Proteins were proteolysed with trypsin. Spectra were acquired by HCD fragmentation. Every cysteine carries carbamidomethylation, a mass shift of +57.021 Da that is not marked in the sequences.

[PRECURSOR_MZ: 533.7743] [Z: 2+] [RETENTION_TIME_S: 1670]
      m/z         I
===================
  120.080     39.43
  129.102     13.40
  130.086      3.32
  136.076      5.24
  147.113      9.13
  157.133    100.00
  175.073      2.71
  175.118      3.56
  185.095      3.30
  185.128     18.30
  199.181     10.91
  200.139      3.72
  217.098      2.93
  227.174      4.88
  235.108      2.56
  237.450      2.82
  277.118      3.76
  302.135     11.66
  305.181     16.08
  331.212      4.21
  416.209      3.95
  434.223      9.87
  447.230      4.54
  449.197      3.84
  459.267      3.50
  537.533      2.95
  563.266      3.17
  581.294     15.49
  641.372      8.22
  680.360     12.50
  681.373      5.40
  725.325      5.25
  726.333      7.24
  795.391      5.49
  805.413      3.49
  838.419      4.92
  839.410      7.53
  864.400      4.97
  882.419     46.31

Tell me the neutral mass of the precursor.
Take the m/z, subtract 1.00728, multiply what remains by 2, and you get 1065.534 Da.

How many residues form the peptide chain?
Residue count: 10.

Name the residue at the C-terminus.
K, that is, lysine.

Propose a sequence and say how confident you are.
AISDVFEGTK
Probability: 99%
Other possibilities: none

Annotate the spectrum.
157.133 a2, 882.419 y8, 120.080 immonium F, 185.128 b2, 305.181 y3, 581.294 y5, 129.102 y1-H2O, 680.360 y6, 302.135 int SDV, 434.223 y4, 147.113 y1, 795.391 y7, 864.400 y8-H2O, 416.209 y4-H2O, 277.118 int FE, 130.086 y1-NH3

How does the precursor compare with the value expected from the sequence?
Expected m/z 533.7744; deviation -0.2 ppm.